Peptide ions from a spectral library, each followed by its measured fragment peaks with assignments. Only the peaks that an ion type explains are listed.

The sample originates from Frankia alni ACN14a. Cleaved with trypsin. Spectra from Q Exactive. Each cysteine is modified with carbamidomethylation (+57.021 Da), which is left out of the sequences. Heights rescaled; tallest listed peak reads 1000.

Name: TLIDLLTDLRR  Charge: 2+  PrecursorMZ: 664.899
112.0872/113 R-NH3 immonium; 175.1191/1000 y1; 187.1442/814 a2; 215.1391/818 b2; 342.2020/122 internal LID; 425.2396/111 b4-H2O
443.2505/265 b4; 443.7769/978 y7²⁺; 556.3366/111 b5; 557.8331/265 y9²⁺; 655.8954/152 precursor-H2O²⁺; 660.3804/109 y5
756.4376/188 y6-NH3; 773.4704/168 y6; 984.5538/198 y8-NH3; 1097.6340/155 y9-NH3
Match confidence: 99%

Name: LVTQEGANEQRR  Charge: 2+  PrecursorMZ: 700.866
112.0869/257 R-NH3 immonium; 175.1187/647 y1; 185.1649/1000 a2; 213.1606/647 b2; 230.1135/364 internal TQ; 244.0928/115 internal NE
314.2056/115 b3; 331.2260/69 y2; 359.1570/116 internal TQE; 415.7146/906 y7²⁺; 442.2549/101 y3-NH3; 459.2787/262 y3
480.2336/74 y8²⁺; 535.7515/115 y9-NH3²⁺; 544.2632/125 y9²⁺; 571.3062/128 b5; 586.2767/303 y10-NH3²⁺; 594.7888/842 y10²⁺
644.3241/267 y11²⁺; 685.3351/268 y5-NH3; 691.8607/571 precursor-H2O²⁺; 692.3574/828 precursor-NH3²⁺; 813.4026/498 b8; 830.4229/257 y7
942.4394/608 b9; 1070.4954/274 b10; 1171.5505/464 y10-NH3; 1226.6003/99 b11; 1227.6143/106 b11 iso1
Match confidence: 99%

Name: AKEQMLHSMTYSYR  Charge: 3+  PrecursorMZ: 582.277
175.1189/241 y1; 183.1131/96 b2-NH3; 200.1395/195 b2; 240.0980/125 internal EQ-H2O; 258.1085/277 internal EQ; 371.1404/154 internal EQM-H2O
389.1470/138 internal EQM; 425.2151/127 y3; 513.7261/203 y8-H2O²⁺; 522.7328/300 y8²⁺; 588.2783/277 b5; 689.3262/408 y5
699.8195/145 y11-H2O²⁺; 701.3715/111 b6; 764.3385/306 y12-H2O²⁺; 773.3455/301 y12²⁺; 820.3670/386 y6; 889.3852/89 y7-H2O
907.3968/1000 y7; 1044.4557/477 y8; 1157.5400/160 b10
Match confidence: 99%

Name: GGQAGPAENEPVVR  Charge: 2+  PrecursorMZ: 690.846
101.0715/482 Q immonium; 115.0508/210 b2; 155.0818/65 internal GP; 169.0975/62 internal PA; 175.1195/388 y1; 186.0875/158 internal GQ
200.1042/102 internal QA; 215.1158/91 a3; 226.1198/93 internal AGP; 243.1089/725 b3; 286.1516/102 a4; 297.1190/122 b4-NH3
314.1447/152 b4; 354.1406/171 b5-NH3; 371.1696/171 b5; 470.3095/499 y4; 505.7676/447 y9²⁺; 534.2792/135 y10²⁺
599.3489/105 y5; 681.8442/209 precursor-H2O²⁺; 713.3980/347 y6; 842.4392/300 y7; 913.4702/160 y8; 1010.5258/1000 y9
1067.5518/939 y10; 1138.5856/369 y11
Match confidence: 99%

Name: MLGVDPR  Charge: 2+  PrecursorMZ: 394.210
70.0660/40 P immonium; 72.0816/52 V immonium; 86.0971/133 L/I immonium; 104.0534/221 M immonium; 112.0870/19 R-NH3 immonium; 143.1181/16 internal LG-CO
158.0927/16 y1-NH3; 171.1133/16 internal LG; 175.1191/142 y1; 217.1371/530 a2; 245.1321/78 b2; 254.1605/17 y2-H2O
255.1448/31 y2-NH3; 272.1718/1000 y2; 302.1518/32 b3; 385.2068/25 precursor-H2O²⁺; 543.2896/126 y5; 656.3702/20 y6
Match confidence: 99%

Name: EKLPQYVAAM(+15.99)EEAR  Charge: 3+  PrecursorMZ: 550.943
136.0758/412 Y immonium; 175.1190/789 y1; 246.1560/1000 y2; 504.2397/178 y4; 651.2751/153 y5; 658.3134/239 y6-CH4SO
722.3110/191 y6; 729.3502/492 y7-CH4SO; 759.4062/161 b6; 793.3508/390 y7
Match confidence: 98%